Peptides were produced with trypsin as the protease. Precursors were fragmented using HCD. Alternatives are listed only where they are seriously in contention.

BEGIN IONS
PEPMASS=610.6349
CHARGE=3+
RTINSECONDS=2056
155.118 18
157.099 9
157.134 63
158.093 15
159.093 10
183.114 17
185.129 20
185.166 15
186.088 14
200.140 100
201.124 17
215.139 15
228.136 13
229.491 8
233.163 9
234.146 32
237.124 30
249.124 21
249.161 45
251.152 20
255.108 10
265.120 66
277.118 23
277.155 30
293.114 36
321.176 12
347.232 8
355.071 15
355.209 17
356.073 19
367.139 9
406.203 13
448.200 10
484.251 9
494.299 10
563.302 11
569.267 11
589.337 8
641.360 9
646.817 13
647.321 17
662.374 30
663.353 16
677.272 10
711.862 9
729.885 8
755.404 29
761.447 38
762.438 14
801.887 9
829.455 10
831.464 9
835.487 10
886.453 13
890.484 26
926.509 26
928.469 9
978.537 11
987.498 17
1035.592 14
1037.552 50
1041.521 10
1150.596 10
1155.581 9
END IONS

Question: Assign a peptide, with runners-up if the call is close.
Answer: NIFYHNDPSTFFLSK 99%

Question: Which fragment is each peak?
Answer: {"200.140": "a2+", "228.136": "b2+", "234.146": "y2+", "347.232": "y3+", "367.139": "internal-HND", "448.200": "internal-FYH", "494.299": "y4+", "641.360": "y5+", "646.817": "y11++", "647.321": "y11++ isotope", "801.887": "y13++", "829.455": "y7+", "926.509": "y8+", "1041.521": "y9+", "1155.581": "y10+"}
Looks chimeric with: AIFEVVELSSK (2+), giving b2+ 185.129, y6+ 662.374, y7+ 761.447, y8+ 890.484, y9+ 1037.552